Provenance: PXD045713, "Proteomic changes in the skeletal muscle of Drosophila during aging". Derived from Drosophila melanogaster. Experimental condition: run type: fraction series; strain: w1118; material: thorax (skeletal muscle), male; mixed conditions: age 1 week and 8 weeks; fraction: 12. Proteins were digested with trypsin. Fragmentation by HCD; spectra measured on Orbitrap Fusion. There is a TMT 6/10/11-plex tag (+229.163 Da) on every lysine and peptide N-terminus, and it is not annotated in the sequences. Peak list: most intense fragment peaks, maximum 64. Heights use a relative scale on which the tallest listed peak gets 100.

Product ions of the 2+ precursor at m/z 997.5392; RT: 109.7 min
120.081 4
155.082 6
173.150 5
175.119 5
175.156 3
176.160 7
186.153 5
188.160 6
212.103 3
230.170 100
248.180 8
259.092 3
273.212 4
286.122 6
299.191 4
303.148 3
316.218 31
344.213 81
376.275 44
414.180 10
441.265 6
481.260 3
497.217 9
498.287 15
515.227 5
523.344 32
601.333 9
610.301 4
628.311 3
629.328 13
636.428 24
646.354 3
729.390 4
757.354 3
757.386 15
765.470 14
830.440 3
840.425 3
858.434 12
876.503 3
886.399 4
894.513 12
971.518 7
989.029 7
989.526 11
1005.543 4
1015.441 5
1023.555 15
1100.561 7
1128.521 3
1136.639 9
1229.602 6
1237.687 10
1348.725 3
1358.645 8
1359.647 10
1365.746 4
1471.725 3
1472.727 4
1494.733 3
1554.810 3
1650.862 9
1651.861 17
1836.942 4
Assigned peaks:
230.170,whole tag
344.213,b1
376.275,y1
523.344,y2
316.218,a1
636.428,y3
1651.861,y12 M+1
498.287,b3
1023.555,y6
757.386,b5
765.470,y4
629.328,b4
858.434,b6
894.513,y5
989.526,p-NH3++ M+1
1237.687,y8
414.180,internal PGMQ
1359.647,b10 M+1
1136.639,y7
1650.862,y12
601.333,a4
1358.645,b10
989.029,p-NH3++
1100.561,b8
971.518,b7
155.082,internal PG
286.122,internal PGM
1229.602,b9
441.265,b2
515.227,internal PGMQT
1472.727,b11 M+1
729.390,a5
1365.746,y9
120.081,Imm-F
1005.543,y6-H2O
840.425,b6-H2O
1348.725,y9-NH3
259.092,internal EE
1471.725,b11
481.260,b3-NH3
628.311,internal PGMQTI
876.503,y5-H2O
830.440,a6
Best candidate: NPGMQTIEEELFK - 99%
Monoisotopic mass: 1993.0596 Da | Backbone bonds with an ion: 12 of 12 | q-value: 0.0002 | Stretches of unproven order: none